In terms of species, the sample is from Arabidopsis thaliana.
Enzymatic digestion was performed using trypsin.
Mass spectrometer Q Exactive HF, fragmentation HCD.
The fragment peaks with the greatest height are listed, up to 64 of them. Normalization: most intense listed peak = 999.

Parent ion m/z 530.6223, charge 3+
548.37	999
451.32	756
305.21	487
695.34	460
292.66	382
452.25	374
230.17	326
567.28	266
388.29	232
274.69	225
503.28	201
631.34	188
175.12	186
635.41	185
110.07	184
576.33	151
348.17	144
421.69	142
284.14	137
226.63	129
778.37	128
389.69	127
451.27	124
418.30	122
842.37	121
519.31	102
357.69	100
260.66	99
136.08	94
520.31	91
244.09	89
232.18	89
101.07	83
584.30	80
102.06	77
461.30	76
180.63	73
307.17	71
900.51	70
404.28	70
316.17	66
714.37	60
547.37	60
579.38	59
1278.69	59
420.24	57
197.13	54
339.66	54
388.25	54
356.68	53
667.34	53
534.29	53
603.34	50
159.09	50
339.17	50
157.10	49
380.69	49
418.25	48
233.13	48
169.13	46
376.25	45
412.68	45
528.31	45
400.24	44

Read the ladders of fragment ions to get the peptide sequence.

The neutral mass calculated from the precursor m/z 530.6223 and charge 3+ is 1588.845 Da.

For the y series, read from the C-terminus and start from water plus a proton (19.018):
y1 451.32: +432.30 = K(+304.21)
y2 548.37: +97.05 = P
y3 635.41: +87.04 = S
Delta (MH+ - last y): 954.44 = an unread stretch

Reading from the N-terminal end, the b series starts at a proton (1.007):
b1 452.25: +451.24 = M(+15.99) with the terminal +304.21
b2 567.28: +115.03 = D
b3 695.34: +128.06 = Q
b4 842.37: +147.03 = M(+15.99)

Joining the ladders at b 842.37 and y 635.41: 113.08 = L/I

Peptide matched to the spectrum: (tmtpro)-M(ox)DQM(ox)LSPK(tmtpro), computed mass 1588.845 Da. Telling L from I takes more than these masses.

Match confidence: 0.99
Identified fragments: 451.32 -> y1; 548.37 -> y2; 274.69 -> y2++; 635.41 -> y3; 452.25 -> b1; 567.28 -> b2; 695.34 -> b3; 842.37 -> b4; 503.28 -> b2-CH4SO; 631.34 -> b3-CH4SO; 778.37 -> b4-CH4SO; 667.34 -> a3; 101.07 -> Q immonium; 305.21 -> cleaved tag